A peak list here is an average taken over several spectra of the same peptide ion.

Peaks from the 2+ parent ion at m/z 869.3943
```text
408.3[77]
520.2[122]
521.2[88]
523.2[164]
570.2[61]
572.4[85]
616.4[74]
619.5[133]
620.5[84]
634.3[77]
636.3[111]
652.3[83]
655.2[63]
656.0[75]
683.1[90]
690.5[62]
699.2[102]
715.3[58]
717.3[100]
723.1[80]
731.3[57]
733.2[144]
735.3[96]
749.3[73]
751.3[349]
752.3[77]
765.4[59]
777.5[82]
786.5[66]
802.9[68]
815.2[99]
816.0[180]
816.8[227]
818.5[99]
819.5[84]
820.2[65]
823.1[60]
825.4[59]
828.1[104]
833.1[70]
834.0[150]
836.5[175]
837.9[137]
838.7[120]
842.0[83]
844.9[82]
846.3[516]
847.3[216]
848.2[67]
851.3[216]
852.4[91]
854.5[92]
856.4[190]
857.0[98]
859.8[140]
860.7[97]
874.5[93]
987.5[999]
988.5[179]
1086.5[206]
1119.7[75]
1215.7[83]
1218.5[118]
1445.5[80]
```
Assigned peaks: 520.2 y4, 690.5 y6, 777.5 y7, 874.5 y8, 987.5 y9, 1086.5 y10, 1215.7 y11, 408.3 b3, 523.2 b4, 652.3 b5, 751.3 b6, 1218.5 b11, 856.4 y8-H2O, 634.3 b5-H2O, 733.2 b6-H2O, 846.3 b7-H2O, 752.3 b6 iso1, 847.3 b7-H2O iso1, 988.5 y9 iso1
Best candidate: YEDDEVIPSAVETDR (near certain, 99%)
Monoisotopic mass: 1736.7741 Da
Share of listed intensity explained: 47%
Bonds covered: 8 of 14
Source protein: Uncharacterized protein C13E7.08c (SPBC13E7.08c, Q9P6R2)
Location: 387-401
Order not shown by the fragments: Y1-D3, A10-V11, E12-R15

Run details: The sample derives from Schizosaccharomyces pombe. Method used for fragmentation: CID. Fragment m/z values are accurate only to about 0.5.